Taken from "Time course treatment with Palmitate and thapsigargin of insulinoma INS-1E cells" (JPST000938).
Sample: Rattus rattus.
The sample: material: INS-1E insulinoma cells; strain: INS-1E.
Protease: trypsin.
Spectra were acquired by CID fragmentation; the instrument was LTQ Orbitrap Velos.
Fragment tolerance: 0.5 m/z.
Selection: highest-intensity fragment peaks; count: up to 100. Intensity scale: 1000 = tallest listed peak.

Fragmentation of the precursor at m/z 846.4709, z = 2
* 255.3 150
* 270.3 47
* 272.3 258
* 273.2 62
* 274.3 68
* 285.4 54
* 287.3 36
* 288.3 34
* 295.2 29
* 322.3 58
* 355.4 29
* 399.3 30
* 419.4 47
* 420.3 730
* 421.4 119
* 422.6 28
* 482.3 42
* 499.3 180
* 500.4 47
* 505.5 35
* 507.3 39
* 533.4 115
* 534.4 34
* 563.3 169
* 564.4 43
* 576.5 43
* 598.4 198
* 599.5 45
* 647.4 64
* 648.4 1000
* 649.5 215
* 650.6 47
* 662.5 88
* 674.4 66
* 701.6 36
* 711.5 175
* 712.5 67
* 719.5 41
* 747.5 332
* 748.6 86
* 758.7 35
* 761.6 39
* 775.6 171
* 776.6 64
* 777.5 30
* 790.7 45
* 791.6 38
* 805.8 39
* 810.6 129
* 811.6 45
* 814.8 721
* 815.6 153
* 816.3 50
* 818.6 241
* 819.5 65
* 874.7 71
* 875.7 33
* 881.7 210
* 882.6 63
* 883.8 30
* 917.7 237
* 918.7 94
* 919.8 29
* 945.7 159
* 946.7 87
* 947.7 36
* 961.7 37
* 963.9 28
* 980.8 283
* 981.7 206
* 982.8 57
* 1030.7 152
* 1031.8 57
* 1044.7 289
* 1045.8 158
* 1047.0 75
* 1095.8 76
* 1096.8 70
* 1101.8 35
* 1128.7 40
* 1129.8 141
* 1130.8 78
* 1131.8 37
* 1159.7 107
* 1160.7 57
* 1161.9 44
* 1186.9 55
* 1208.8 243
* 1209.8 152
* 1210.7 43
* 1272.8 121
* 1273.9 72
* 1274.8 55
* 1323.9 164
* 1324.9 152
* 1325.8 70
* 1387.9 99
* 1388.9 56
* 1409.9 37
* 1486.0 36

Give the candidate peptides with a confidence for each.
1) [+304.2054]-DLDVAVLVGSM[+15.9949]PR 99%

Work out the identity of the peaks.
y2-NH3 at 255.3, y2 at 272.3, y3 at 419.4, b1 at 420.3, b1+i at 421.4, a2 at 505.5, b2 at 533.4, b2+i at 534.4, y5 at 563.3, y5+i at 564.4, b3 at 648.4, b3+i at 649.5, y6 at 662.5, a4 at 719.5, b4 at 747.5, b4+i at 748.6, y7 at 775.6, y7+i at 776.6, a5 at 790.7, b5 at 818.6, b5+i at 819.5, y8 at 874.7, y8+i at 875.7, b6 at 917.7, b6+i at 918.7, y9 at 945.7, y9+i at 946.7, b7 at 1030.7, b7+i at 1031.8, y10 at 1044.7, y10+i at 1045.8, b8 at 1129.8, b8+i at 1130.8, y11 at 1159.7, y11+i at 1160.7, b9 at 1186.9, y12 at 1272.8, b10 at 1273.9, b10+i at 1274.8